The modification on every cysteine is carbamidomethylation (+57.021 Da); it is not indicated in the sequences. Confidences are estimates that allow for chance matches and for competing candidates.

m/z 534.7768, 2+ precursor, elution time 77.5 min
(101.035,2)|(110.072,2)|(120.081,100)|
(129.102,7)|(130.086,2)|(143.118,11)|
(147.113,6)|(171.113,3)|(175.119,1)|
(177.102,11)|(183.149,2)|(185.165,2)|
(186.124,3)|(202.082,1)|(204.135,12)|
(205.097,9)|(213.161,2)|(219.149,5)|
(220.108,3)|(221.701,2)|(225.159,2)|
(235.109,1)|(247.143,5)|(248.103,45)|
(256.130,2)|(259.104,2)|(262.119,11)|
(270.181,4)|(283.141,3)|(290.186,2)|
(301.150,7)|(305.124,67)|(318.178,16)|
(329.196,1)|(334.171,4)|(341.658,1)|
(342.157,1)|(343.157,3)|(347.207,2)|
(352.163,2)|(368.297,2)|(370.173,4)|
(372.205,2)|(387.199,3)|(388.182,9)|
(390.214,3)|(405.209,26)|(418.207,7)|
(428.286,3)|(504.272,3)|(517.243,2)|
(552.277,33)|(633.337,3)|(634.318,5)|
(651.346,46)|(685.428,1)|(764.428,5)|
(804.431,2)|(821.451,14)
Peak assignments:
* 147.113 = y1
* 204.135 = y2
* 318.178 = y3
* 405.209 = y4
* 552.277 = y5
* 651.346 = y6
* 764.428 = y7
* 821.451 = y8
* 101.035 = b1
* 248.103 = b2
* 305.124 = b3
* 418.207 = b4
* 129.102 = y1-H2O
* 130.086 = y1-NH3
* 186.124 = y2-H2O
* 301.150 = y3-NH3
* 387.199 = y4-H2O
* 388.182 = y4-NH3
* 633.337 = y6-H2O
* 634.318 = y6-NH3
* 804.431 = y8-NH3
* 220.108 = a2
* 390.214 = a4
* 143.118 = int(GI-CO)
* 171.113 = int(GI)
* 177.102 = int(FG-CO)
* 185.165 = int(IV-CO)
* 202.082 = int(SN)
* 205.097 = int(FG)
* 213.161 = int(IV)
* 219.149 = int(VF-CO)
* 235.109 = int(FS)
* 247.143 = int(VF)
* 259.104 = int(SNG)
* 270.181 = int(GIV)
* 120.081 = imm(F)
Match: (+43.01)-GFGIVFSNGK
Confidence: 0.99
Modifications: carbamylation on the N-terminus | Formula: C49H73N13O14 | Explained intensity: 89% | Bond coverage: 9 of 9 | Precursor neutral mass: 1067.539 Da | Stretches of unproven order: none

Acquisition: The biological source of the sample is Homo sapiens. The sample: material: liver tissue; method: LC-MS/MS, Q Exactive HF. The enzyme used for digestion was trypsin. Fragmented using HCD.